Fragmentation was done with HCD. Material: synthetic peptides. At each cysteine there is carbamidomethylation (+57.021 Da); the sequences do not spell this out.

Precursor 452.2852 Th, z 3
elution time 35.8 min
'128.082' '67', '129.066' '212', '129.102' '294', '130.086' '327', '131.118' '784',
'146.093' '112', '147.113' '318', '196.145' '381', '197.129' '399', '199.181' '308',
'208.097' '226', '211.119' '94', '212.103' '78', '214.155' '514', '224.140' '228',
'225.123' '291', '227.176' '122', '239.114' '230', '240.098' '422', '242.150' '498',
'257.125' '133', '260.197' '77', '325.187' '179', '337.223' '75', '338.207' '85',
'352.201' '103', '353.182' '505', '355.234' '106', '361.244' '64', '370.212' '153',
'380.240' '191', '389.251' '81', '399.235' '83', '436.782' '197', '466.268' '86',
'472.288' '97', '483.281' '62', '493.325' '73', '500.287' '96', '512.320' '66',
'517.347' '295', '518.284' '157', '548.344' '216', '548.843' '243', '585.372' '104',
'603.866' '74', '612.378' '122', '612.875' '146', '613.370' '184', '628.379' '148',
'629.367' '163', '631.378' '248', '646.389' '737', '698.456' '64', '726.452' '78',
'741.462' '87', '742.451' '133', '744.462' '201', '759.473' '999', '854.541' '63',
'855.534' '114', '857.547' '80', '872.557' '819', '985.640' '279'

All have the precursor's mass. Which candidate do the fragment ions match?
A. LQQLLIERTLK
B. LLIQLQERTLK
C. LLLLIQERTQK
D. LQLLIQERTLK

Best fit: A
The b and y ions that match come to 13 for A, 6 for B, 2 for C and 7 for D.

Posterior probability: 99%
Peak assignments:
- y1, 147.113
- y2, 260.197
- y3, 361.244
- y4, 517.347
- y5, 646.389
- y6, 759.473
- y6 2+, 380.240
- y7, 872.557
- y7 2+, 436.782
- y8, 985.640
- y8 2+, 493.325
- b2, 242.150
- b3, 370.212
- y1-H2O, 129.102
- y1-NH3, 130.086
- y5-H2O, 628.379
- y5-NH3, 629.367
- y6-H2O, 741.462
- y6-NH3, 742.451
- y7-H2O, 854.541
- y7-NH3, 855.534
- y9-H2O 2+, 548.344
- y9-NH3 2+, 548.843
- y10-H2O 2+, 612.378
- y10-NH3 2+, 612.875
- b2-H2O, 224.140
- b2-NH3, 225.123
- b3-H2O, 352.201
- b3-NH3, 353.182
- b4-NH3, 466.268
- a2, 214.155
- internal-LL-CO, 199.181
- internal-LL, 227.176
- internal-QQ, 257.125
- internal-QLL, 355.234
- internal-IER, 399.235
- internal-IERT, 500.287
- internal-LIER, 512.320